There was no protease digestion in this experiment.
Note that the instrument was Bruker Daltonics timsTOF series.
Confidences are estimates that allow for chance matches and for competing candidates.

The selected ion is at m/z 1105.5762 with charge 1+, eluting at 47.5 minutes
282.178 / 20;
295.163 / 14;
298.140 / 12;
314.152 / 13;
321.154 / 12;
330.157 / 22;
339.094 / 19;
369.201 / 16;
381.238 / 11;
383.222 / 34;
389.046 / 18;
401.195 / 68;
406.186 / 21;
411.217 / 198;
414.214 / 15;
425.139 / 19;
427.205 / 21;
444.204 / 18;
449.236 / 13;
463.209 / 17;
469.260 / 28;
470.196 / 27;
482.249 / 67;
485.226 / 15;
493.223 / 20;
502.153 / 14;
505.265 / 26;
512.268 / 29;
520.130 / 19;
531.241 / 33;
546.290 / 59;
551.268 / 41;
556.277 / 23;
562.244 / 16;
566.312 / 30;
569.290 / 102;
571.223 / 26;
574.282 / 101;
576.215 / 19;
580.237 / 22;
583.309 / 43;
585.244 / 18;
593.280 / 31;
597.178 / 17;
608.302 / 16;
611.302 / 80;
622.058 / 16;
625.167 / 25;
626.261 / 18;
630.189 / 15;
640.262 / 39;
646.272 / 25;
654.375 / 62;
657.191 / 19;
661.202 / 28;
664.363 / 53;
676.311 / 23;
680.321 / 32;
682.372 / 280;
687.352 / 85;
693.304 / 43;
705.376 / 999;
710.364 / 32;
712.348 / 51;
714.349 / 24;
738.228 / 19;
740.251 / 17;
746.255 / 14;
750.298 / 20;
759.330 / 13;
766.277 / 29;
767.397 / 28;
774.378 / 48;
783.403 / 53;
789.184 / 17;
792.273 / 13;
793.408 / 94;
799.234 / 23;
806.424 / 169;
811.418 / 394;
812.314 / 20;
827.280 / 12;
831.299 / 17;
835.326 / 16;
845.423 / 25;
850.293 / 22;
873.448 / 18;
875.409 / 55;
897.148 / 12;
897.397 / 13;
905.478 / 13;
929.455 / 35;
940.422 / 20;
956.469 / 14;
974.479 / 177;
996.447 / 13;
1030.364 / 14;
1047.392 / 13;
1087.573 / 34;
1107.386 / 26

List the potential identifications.
AEVTPALEYL (confidence 99%)

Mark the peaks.
m/z 295.16: y2
m/z 705.38: y6
m/z 806.42: y7
m/z 401.20: b4
m/z 569.29: b6
m/z 682.37: b7
m/z 811.42: b8
m/z 974.48: b9
m/z 664.36: b7-H2O
m/z 793.41: b8-H2O
m/z 956.47: b9-H2O
m/z 654.38: a7
m/z 1087.57: precursor-H2O
m/z 282.18: internal PAL
m/z 383.22: internal TPAL
m/z 411.22: internal PALE
m/z 574.28: internal PALEY

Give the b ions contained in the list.
b4, b6, b7, b8 and b9.

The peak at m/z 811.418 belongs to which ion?
For m/z 811.418, the assignment is b8: the first 8 residues (AEVTPALE), charge 1+.